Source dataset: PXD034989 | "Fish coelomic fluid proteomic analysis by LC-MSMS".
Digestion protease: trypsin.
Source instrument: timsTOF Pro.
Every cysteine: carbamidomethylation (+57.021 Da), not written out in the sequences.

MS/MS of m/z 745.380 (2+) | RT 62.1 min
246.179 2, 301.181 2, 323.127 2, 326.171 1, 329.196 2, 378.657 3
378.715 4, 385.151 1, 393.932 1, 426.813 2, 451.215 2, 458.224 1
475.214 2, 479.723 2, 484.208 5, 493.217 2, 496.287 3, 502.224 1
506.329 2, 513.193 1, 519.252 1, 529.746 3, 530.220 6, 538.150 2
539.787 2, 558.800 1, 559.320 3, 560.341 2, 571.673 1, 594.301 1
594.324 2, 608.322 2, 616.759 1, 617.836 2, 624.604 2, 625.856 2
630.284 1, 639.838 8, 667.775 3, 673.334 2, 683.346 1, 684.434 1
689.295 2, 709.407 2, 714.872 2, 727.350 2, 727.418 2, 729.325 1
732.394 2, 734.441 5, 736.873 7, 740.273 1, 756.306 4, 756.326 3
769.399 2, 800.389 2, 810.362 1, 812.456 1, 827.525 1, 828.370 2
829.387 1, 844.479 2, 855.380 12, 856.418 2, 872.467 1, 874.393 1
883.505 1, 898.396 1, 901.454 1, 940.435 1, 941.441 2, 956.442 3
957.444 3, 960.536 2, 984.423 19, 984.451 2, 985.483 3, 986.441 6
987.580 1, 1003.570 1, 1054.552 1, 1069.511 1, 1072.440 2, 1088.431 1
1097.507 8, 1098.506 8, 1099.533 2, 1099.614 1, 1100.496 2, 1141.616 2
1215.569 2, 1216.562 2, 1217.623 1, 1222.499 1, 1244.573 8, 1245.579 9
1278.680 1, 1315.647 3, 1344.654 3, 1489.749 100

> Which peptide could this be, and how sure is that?
[+42.0106]-SEDRPEVELFVK 99%

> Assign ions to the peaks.
precursor 1489.749, b8 984.423, b7 855.380, b10 M+1 1245.579, b9 M+1 1098.506, b10 1244.573, b9 1097.507, b4 530.220, y6 734.441, b6^2+ 378.657, y4 506.329, y8 960.536, y2 246.179, y9-NH3 1099.614, int. PEV 326.171, b4-NH3 513.193, a4 502.224, a9 1069.511

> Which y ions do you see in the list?
y2, y4, y6 and y8.